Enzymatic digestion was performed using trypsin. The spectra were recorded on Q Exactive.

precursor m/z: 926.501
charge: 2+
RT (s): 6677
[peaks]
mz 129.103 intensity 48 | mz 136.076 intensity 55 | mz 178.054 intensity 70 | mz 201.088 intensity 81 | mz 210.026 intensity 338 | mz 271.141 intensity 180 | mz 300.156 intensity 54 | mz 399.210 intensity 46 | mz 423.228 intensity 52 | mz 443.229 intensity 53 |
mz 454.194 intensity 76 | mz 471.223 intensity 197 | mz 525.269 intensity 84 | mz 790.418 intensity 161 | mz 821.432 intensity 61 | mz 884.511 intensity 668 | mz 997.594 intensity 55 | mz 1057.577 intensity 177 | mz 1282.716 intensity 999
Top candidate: AEVNGVPGMLPPLDTITK [probable]
PTMs: none
Chemical formula: C82H138N20O26S
Matched intensity: 73%
Bonds covered: 6 of 17
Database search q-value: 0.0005
Measured neutral mass: 1850.987 Da
Stretches of unproven order: A1-E2, N4-G5, P7-M9, P11-K18
Annotation:
129.10 y1-H2O
201.09 b2
271.14 int. VNG
300.16 b3
399.21 int. PGML
423.23 int. PPLD
443.23 a5
454.19 b5-NH3
471.22 b5
884.51 y8
997.59 y9
1282.72 y12